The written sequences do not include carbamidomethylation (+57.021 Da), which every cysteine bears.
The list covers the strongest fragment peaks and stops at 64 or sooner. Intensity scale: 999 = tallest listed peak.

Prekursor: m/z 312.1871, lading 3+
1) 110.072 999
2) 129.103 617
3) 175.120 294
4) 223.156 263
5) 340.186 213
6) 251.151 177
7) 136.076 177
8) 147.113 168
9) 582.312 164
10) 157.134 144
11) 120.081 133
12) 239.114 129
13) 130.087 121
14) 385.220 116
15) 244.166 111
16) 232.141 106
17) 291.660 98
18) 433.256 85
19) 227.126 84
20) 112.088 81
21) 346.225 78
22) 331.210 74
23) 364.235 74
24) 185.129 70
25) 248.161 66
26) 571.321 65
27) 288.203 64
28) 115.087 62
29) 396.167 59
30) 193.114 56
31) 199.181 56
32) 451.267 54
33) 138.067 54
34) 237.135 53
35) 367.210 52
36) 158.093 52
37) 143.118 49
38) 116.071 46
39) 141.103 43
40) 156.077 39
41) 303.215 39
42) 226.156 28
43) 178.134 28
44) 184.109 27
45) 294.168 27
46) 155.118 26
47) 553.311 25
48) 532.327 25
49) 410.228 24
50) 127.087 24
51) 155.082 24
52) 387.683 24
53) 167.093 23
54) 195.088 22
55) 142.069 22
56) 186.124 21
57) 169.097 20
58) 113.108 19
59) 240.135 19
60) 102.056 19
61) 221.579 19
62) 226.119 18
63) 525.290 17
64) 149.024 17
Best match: HIISVHTK
Posterior probability: 50%
Alternative assignments: HILSVHTK (prob. 50%)
These differ only by I and L, which have the same mass.
Measured neutral mass: 933.539 Da
Assigned peaks under the best match:
ion	m/z
Imm-H	110.072
y2-NH3++	116.071
y1-H2O+	129.103
y1-NH3+	130.087
y1+	147.113
y3-H2O++	184.109
y3++	193.114
a2+	223.156
int VH	237.135
int HT	239.114
y2+	248.161
b2+	251.151
b3-H2O+	346.225
b3+	364.235
y3-H2O+	367.210
y3+	385.220
b4-H2O+	433.256
b4+	451.267
b5-H2O+	532.327
y5-H2O+	553.311
y5+	571.321

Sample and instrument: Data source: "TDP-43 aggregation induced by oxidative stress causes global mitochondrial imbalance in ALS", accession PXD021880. Species sampled: Mus musculus. Proteolysis: trypsin. The measurements were made on Q Exactive HF. Note that fragments of known charge are reported as if singly charged.